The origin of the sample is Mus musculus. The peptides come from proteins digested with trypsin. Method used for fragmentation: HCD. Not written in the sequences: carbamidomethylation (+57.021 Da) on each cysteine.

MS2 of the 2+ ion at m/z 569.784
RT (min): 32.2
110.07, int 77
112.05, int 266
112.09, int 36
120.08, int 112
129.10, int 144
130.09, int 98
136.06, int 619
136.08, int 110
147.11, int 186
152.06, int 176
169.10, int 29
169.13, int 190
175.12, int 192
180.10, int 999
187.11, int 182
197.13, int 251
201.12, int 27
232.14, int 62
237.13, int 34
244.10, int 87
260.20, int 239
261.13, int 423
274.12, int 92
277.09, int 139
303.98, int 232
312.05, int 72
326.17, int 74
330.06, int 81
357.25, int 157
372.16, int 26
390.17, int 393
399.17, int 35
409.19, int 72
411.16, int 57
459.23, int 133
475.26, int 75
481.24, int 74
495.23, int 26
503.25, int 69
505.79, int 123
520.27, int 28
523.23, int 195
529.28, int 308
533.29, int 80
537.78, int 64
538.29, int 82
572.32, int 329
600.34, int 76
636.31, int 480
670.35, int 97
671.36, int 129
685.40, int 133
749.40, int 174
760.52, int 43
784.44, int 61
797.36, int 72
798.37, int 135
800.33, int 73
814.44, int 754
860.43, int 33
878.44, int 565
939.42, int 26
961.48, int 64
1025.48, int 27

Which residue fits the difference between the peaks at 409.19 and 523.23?
They sit 114.04 apart, and that matches asparagine (N) (residue mass 114.04).

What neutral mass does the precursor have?
Result 1137.553 Da; calc: (m/z − 1.00728) × 2.

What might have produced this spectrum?
LM[+15.9949]EILNSM[+15.9949]R
Probability: 99%

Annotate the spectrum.
112.09 (immonium R-NH3), 175.12 (y1), 197.13 (b2-CH4SO), 261.13 (b2), 326.17 (b3-CH4SO), 372.16 (b3-H2O), 390.17 (b3), 409.19 (y3), 459.23 (y4-CH4SO), 475.26 (a4), 503.25 (b4), 523.23 (y4), 537.78 (parent-CH4SO^2), 538.29 (parent-CH4SO^2 13C), 572.32 (y5-CH4SO), 636.31 (y5), 685.40 (y6-CH4SO), 749.40 (y6), 814.44 (y7-CH4SO), 860.43 (y7-H2O), 878.44 (y7), 961.48 (y8-CH4SO), 1025.48 (y8)